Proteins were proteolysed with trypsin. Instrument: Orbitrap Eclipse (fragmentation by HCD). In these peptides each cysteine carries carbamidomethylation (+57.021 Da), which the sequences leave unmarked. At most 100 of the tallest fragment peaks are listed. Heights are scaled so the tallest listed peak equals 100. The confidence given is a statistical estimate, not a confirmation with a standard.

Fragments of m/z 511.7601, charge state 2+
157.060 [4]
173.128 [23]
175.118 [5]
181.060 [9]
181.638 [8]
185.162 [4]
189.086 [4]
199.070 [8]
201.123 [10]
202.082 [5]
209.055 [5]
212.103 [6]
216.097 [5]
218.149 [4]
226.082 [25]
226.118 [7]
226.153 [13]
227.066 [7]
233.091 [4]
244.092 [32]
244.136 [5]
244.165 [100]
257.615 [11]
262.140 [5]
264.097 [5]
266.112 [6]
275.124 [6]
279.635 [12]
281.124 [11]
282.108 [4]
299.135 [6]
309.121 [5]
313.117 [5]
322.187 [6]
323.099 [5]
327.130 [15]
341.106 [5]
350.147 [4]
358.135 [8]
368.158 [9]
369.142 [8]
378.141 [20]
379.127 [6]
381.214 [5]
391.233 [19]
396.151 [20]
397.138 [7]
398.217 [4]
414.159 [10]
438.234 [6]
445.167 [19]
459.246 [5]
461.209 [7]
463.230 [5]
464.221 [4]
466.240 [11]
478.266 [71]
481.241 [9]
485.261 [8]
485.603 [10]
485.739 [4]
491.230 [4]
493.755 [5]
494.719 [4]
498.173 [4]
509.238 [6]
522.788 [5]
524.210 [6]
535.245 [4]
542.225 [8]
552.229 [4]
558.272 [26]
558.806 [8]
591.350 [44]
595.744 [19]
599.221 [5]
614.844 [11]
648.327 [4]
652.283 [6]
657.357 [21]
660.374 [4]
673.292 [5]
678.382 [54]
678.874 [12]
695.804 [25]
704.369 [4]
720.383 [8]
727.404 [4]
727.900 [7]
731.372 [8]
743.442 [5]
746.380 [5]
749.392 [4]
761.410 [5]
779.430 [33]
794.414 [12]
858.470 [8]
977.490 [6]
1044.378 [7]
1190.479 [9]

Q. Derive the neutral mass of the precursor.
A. Subtract 1.00728 from the m/z and multiply the result by 2: 1021.506 Da.

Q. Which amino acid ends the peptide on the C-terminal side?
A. K (lysine).

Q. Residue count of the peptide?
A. It has 9 residues.

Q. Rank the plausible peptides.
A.
  ENTSISFPK [high, 99%]

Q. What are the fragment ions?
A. 244.17 y2+; 391.23 y3+; 478.27 y4+; 591.35 y5+; 678.38 y6+; 779.43 y7+; 244.09 b2+; 226.15 y2-H2O+; 660.37 y6-H2O+; 381.21 y7-H2O++; 438.23 y8-H2O++; 226.08 b2-H2O+; 227.07 b2-NH3+; 327.13 b3-H2O+; 414.16 b4-H2O+; 216.10 a2+

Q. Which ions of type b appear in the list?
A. b2.

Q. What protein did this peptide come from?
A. ERAD-associated E3 ubiquitin-protein ligase ASI1 (ASI1, P54074), residues 384 to 392.

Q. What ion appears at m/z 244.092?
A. The signal at m/z 244.092 is annotated b2+: the first 2 residues (EN), charge 1+.

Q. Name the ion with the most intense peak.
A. It is y2+ at m/z 244.165: the last 2 residues (PK), charge 1+.